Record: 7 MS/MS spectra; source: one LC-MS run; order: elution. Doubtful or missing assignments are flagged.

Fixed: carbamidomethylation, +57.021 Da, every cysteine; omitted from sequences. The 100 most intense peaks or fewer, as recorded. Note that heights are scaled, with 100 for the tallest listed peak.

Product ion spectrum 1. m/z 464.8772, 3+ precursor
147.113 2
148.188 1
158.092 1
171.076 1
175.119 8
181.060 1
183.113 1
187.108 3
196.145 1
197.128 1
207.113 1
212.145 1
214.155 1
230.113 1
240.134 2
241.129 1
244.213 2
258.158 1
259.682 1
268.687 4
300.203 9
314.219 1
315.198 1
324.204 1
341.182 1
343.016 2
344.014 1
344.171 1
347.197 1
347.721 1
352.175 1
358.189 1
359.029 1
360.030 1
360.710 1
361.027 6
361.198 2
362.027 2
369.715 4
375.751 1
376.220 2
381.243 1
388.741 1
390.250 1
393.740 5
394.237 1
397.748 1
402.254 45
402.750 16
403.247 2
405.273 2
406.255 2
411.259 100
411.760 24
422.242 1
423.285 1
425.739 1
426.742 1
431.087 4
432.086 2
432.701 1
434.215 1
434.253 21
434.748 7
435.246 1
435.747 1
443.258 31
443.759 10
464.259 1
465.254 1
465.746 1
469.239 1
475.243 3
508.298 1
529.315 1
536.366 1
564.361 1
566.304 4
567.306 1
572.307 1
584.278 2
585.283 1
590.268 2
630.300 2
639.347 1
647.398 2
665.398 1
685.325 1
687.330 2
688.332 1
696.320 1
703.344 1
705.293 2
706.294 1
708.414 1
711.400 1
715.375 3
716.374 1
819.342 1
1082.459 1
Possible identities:
  EKTQSNDDNWR (90%)
Molecular formula: C56H85N19O23
Calculated mass: 1391.6066 Da
Bond coverage: 6 of 10
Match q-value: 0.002
From protein: Filopodin, putative (EHI_080740, C4M9P2)
Taxon: Entamoeba histolytica
Assignments:
  158.092 y(1)-NH3
  175.119 y(1)
  240.134 b(2)-H2O
  341.182 b(3)-H2O
  344.171 y(2)-NH3
  361.198 y(2)
  469.239 b(4)-H2O
  475.243 y(3)
  590.268 y(4)
  705.293 y(5)
  706.294 y(5) iso1
  819.342 y(6)

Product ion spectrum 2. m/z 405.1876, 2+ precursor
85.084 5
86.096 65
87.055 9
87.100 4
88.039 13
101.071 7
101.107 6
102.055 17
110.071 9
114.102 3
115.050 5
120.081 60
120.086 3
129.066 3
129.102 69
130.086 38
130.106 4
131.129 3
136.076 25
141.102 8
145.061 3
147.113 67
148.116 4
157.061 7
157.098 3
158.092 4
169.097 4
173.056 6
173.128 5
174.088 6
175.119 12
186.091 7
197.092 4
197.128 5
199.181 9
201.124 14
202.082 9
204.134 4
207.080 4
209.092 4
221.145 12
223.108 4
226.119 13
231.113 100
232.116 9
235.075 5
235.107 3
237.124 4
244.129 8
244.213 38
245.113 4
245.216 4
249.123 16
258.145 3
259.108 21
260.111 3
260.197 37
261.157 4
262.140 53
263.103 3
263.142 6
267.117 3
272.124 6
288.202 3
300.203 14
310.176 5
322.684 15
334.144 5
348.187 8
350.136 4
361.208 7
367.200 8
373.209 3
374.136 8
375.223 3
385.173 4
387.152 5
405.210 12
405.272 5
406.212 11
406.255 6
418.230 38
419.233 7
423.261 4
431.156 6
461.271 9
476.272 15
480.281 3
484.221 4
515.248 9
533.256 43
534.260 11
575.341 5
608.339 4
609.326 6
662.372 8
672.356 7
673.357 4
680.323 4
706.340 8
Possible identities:
  EFDGVDK (98%)
Molecular formula: C35H52N8O14
Calculated mass: 808.3603 Da
Bond coverage: 6 of 6
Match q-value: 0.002
From protein: Pep3/Vps18 beta-propeller domain-containing protein (EHI_040650, C4M5P4)
Taxon: Entamoeba histolytica
Assignments:
  88.039 D immonium
  101.107 K immonium
  102.055 a(1)
  120.081 F immonium
  129.102 y(1)-H2O
  130.086 y(1)-NH3
  130.106 y(1)-H2O iso1
  147.113 y(1)
  148.116 y(1) iso1
  244.129 y(2)-H2O
  245.113 y(2)-NH3
  249.123 a(2)
  259.108 b(2)-H2O
  260.111 b(2)-H2O iso1
  262.140 y(2)
  263.142 y(2) iso1
  272.124 int. DGV
  361.208 y(3)
  374.136 b(3)-H2O
  387.152 int. DGVD
  418.230 y(4)
  419.233 y(4) iso1
  431.156 b(4)-H2O
  515.248 y(5)-H2O
  533.256 y(5)
  534.260 y(5) iso1
  680.323 y(6)

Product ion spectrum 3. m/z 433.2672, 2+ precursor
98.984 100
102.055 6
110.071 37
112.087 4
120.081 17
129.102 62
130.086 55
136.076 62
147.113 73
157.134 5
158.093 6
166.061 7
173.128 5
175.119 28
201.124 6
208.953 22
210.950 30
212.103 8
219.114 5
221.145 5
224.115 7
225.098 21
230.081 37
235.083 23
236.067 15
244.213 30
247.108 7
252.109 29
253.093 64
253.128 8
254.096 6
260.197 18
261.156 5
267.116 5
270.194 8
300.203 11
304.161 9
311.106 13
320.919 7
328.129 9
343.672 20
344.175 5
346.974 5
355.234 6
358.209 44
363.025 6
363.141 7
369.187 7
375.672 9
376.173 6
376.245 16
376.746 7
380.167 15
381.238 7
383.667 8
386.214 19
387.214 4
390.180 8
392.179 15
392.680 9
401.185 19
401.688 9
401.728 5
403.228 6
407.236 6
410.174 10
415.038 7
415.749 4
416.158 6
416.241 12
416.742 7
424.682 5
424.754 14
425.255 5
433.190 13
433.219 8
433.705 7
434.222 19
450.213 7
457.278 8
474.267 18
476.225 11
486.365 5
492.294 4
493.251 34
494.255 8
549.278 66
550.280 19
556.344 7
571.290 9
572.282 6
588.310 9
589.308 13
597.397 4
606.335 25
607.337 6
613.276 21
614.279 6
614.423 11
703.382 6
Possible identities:
  NHQLLIK (95%)
Molecular formula: C39H68N12O10
Calculated mass: 864.5181 Da
Bond coverage: 6 of 6
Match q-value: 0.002
From protein: F-BAR domain-containing protein (EHI_065490, B1N368)
Taxon: Entamoeba histolytica
Assignments:
  110.071 H immonium
  129.102 y(1)-H2O
  130.086 y(1)-NH3
  147.113 y(1)
  224.115 a(2)
  235.083 b(2)-NH3
  252.109 b(2)
  260.197 y(2)
  355.234 int. QLL
  363.141 b(3)-NH3
  376.245 y(6)++
  376.746 y(6)++ iso1
  380.167 b(3)
  424.754 p-NH3++
  425.255 p-NH3++ iso1
  476.225 b(4)-NH3
  486.365 y(4)
  492.294 int. HQLL
  493.251 b(4)
  494.255 b(4) iso1
  589.308 b(5)-NH3
  597.397 y(5)-NH3
  606.335 b(5)
  607.337 b(5) iso1
  614.423 y(5)
Likely also present: YM[Oxidation]VVPNK, charge 2, m/z 433.73; its peaks: y(2) 261.156, b(2) 311.106, y(3) 358.209, b(3) 410.174, y(4) 457.278, y(5) 556.344, y(6) 703.382

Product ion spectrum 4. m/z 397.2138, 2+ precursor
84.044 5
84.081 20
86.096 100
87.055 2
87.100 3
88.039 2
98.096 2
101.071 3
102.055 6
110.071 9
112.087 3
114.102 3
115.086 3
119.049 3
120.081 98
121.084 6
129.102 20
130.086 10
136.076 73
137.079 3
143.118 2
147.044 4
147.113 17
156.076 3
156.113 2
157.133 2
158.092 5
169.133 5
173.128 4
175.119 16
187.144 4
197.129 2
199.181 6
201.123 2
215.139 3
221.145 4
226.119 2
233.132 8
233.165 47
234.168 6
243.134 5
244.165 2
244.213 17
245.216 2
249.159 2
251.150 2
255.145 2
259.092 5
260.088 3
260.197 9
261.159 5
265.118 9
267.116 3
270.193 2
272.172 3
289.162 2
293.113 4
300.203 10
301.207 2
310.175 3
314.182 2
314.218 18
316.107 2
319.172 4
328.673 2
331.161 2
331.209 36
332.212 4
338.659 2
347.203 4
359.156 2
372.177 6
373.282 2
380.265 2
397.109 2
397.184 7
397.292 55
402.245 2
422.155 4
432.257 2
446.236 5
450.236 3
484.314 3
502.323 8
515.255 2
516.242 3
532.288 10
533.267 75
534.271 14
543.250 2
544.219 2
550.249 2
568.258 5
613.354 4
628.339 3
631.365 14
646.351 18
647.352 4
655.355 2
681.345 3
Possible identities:
  FLSDGVR (90%)
Molecular formula: C35H56N10O11
Calculated mass: 792.4130 Da
Bond coverage: 5 of 6
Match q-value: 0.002
From protein: Ubiquitin-like protein (EHI_170060, C4M1C8)
Taxon: Entamoeba histolytica
Assignments:
  86.096 L/I immonium
  87.100 L/I immonium iso1
  88.039 D immonium
  112.087 R-NH3 immonium
  120.081 F immonium
  121.084 F immonium iso1
  158.092 y(1)-NH3
  173.128 int. LS-CO
  175.119 y(1)
  201.123 int. LS
  233.165 a(2)
  234.168 a(2) iso1
  260.088 int. SDG
  261.159 b(2)
  314.182 y(3)-NH3
  331.209 y(3)
  332.212 y(3) iso1
  359.156 int. SDGV
  446.236 y(4)
  515.255 y(5)-H2O
  516.242 y(5)-NH3
  533.267 y(5)
  534.271 y(5) iso1
  628.339 y(6)-H2O
  646.351 y(6)
  647.352 y(6) iso1

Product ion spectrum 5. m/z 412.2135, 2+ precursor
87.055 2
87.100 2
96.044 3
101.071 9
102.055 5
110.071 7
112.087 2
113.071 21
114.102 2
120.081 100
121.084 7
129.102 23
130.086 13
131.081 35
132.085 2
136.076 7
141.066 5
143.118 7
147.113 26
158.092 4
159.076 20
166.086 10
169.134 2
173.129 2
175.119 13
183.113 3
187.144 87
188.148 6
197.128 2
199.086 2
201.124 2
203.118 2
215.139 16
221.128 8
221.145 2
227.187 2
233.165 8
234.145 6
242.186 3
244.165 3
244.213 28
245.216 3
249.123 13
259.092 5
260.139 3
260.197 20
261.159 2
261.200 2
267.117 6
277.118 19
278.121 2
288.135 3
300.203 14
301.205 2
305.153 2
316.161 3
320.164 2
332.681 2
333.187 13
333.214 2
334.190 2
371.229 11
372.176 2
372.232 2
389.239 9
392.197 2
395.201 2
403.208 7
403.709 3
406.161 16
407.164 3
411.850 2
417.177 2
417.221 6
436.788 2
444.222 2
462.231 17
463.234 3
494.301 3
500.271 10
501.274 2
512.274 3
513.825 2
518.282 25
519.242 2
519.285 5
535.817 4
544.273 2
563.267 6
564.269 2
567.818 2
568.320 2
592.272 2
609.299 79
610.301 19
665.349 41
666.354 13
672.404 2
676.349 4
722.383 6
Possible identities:
  GTFEELK (90%)
Molecular formula: C37H58N8O13
Calculated mass: 822.4123 Da
Bond coverage: 5 of 6
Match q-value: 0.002
From protein: Multidrug resistance protein, putative (EHI_100320, C4M0V2)
Taxon: Entamoeba histolytica
Assignments:
  102.055 E immonium
  120.081 F immonium
  121.084 F immonium iso1
  129.102 y(1)-H2O
  130.086 y(1)-NH3
  131.081 a(2)
  132.085 a(2) iso1
  141.066 b(2)-H2O
  147.113 y(1)
  159.076 b(2)
  242.186 y(2)-H2O
  260.197 y(2)
  261.200 y(2) iso1
  288.135 b(3)-H2O
  371.229 y(3)-H2O
  372.176 int. EEL
  372.232 y(3)-H2O iso1
  389.239 y(3)
  403.208 p-H2O++
  403.709 p-H2O++ iso1
  406.161 int. FEE
  407.164 int. FEE iso1
  417.177 b(4)-H2O
  500.271 y(4)-H2O
  501.274 y(4)-H2O iso1
  518.282 y(4)
  519.242 int. FEEL
  519.285 y(4) iso1
  665.349 y(5)
  666.354 y(5) iso1
Likely also present: TLFESAR, charge 2, m/z 412.22; its peaks: y(1) 175.119, b(2) 215.139, y(3) 333.187, y(4) 462.231, y(5) 609.299, y(6) 722.383

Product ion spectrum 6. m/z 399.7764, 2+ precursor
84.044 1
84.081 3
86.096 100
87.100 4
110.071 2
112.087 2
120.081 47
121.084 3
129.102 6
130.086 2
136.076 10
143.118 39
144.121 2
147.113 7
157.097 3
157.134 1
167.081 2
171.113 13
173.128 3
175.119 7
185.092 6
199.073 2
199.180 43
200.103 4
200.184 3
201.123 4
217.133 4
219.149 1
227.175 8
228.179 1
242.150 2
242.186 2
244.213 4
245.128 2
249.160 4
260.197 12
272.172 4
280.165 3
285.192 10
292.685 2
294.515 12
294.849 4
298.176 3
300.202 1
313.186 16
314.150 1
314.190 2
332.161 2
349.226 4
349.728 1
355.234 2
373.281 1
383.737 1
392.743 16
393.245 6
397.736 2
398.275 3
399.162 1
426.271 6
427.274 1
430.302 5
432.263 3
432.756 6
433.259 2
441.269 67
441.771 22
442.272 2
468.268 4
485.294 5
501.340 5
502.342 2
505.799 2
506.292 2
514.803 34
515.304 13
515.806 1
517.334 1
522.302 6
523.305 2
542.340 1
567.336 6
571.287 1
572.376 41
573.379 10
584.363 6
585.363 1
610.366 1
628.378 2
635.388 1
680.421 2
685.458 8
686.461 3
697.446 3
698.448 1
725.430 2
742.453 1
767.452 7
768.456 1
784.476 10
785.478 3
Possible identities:
  LIAAGIIK (98%)
Molecular formula: C38H71N9O9
Calculated mass: 797.5375 Da
Bond coverage: 7 of 7
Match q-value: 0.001
From protein: TPR repeat protein (EHI_023300, C4LUP1)
Taxon: Entamoeba histolytica
Assignments:
  84.081 K-NH3 immonium
  86.096 L/I immonium
  87.100 L/I immonium iso1
  129.102 y(1)-H2O
  130.086 y(1)-NH3
  147.113 y(1)
  199.180 a(2)
  200.103 int. AAG
  200.184 a(2) iso1
  227.175 b(2)
  228.179 b(2) iso1
  242.150 int. AGI
  242.186 y(2)-H2O
  260.197 y(2)
  313.186 int. IAAG
  314.190 int. IAAG iso1
  355.234 int. AGII
  373.281 y(3)
  398.275 a(5)
  426.271 b(5)
  427.274 b(5) iso1
  430.302 y(4)
  501.340 y(5)
  502.342 y(5) iso1
  572.376 y(6)
  573.379 y(6) iso1
  685.458 y(7)
  686.461 y(7) iso1

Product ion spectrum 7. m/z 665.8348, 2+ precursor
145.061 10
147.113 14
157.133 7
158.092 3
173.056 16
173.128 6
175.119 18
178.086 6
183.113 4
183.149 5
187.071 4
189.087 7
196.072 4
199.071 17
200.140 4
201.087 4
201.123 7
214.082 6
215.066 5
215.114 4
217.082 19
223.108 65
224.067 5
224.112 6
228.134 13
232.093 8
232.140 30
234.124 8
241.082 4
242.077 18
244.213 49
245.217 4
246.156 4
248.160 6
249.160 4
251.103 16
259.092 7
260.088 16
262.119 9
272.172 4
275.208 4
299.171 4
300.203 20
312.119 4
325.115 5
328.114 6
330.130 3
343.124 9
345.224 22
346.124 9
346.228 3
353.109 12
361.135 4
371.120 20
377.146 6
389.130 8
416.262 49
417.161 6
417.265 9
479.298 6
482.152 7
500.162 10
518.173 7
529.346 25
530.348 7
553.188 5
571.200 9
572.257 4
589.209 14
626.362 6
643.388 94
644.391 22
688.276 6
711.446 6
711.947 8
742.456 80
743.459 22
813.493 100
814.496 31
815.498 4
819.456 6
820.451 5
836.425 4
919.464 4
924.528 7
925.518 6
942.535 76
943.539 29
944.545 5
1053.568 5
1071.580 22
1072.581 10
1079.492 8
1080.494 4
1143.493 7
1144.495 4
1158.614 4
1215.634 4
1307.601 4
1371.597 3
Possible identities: unidentified

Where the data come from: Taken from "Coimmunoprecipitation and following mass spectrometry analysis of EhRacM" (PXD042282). The biological source of the sample is Entamoeba histolytica HM-1:IMSS. Proteins were digested with trypsin. The peptides were measured on Orbitrap Fusion Lumos.